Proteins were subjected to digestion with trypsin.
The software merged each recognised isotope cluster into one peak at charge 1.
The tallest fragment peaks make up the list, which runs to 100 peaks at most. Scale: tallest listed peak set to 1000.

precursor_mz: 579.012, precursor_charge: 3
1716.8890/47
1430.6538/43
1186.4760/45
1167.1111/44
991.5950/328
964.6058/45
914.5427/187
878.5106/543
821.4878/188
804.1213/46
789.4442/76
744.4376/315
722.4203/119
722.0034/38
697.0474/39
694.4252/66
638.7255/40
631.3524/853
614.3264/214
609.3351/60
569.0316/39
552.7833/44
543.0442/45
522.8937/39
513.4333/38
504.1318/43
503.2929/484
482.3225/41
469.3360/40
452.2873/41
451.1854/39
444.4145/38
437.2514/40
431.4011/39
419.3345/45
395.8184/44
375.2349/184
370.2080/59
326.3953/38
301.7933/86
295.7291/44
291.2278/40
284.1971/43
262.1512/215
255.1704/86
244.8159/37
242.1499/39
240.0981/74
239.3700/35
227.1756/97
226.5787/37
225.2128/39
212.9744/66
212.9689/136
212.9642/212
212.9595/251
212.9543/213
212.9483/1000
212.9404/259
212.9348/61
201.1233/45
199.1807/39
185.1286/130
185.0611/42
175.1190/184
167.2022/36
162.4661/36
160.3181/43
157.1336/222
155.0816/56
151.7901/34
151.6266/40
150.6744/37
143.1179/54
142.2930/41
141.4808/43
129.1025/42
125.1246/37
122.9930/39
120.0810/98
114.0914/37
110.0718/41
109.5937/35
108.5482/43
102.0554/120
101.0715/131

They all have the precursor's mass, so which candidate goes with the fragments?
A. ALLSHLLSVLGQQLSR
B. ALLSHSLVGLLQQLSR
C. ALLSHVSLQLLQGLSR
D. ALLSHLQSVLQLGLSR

B, peptide ALLSHSLVGLLQQLSR.

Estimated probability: 99%
Peak labels:
175.1190: y1
262.1512: y2
375.2349: y3
503.2929: y4
631.3524: y5
744.4376: y6
914.5427: y8
185.1286: b2
609.3351: b6
722.4203: b7
821.4878: b8
878.5106: b9
991.5950: b10
614.3264: y5-NH3
157.1336: a2
694.4252: a7
199.1807: internal-LL-CO
201.1233: internal-LS
227.1756: internal-LL
242.1499: internal-LQ
284.1971: internal-GLL
370.2080: internal-LQQ
437.2514: internal-HSLV
101.0715: imm. Q
110.0718: imm. H